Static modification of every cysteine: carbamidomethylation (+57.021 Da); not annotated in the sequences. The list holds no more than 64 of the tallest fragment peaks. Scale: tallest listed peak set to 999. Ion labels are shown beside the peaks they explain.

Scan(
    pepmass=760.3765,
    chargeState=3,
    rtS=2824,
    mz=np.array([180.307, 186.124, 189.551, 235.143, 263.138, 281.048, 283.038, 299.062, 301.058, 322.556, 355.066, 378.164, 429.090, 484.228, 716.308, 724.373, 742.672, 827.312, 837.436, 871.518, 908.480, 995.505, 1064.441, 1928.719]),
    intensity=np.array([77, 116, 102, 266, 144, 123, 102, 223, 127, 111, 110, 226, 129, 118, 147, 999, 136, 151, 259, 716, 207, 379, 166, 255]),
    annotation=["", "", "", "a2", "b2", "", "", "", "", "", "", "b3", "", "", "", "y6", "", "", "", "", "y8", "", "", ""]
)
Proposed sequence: VYDVATTQCFVSAIPSQQHK - 0.60
Precursor neutral mass: 2278.108 Da

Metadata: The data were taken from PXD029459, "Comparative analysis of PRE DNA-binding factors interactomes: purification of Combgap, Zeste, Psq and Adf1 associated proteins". Sample source (organism): Drosophila melanogaster. Sample details: strain: S2 cells; material: nuclear extract; extract: immunoprecipitation eluate. The digest was prepared with trypsin. MS used: Orbitrap Fusion Lumos.